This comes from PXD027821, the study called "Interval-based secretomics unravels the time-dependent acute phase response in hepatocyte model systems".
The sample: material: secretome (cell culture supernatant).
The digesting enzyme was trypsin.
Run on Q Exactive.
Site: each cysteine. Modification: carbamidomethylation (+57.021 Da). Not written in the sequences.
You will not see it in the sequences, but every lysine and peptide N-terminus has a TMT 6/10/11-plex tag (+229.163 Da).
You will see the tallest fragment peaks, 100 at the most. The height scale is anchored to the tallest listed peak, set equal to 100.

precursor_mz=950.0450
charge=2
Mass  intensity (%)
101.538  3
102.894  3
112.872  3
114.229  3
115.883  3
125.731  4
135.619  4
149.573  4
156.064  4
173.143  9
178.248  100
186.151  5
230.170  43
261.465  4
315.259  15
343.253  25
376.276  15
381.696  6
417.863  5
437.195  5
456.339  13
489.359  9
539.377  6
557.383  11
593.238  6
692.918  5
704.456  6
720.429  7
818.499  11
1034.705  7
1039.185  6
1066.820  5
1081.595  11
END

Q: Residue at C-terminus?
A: The residue is lysine (K).

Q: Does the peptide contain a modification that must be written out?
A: Nope.

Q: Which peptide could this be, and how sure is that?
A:
#1 LLTFNPTYCALK (99%)

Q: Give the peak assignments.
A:
230.170,intact tag
315.259,a1
343.253,b1
376.276,y1
456.339,b2
489.359,y2
539.377,b3-H2O
557.383,b3
593.238,int. PTYCA
704.456,b4
720.429,y4
818.499,b5
1081.595,y7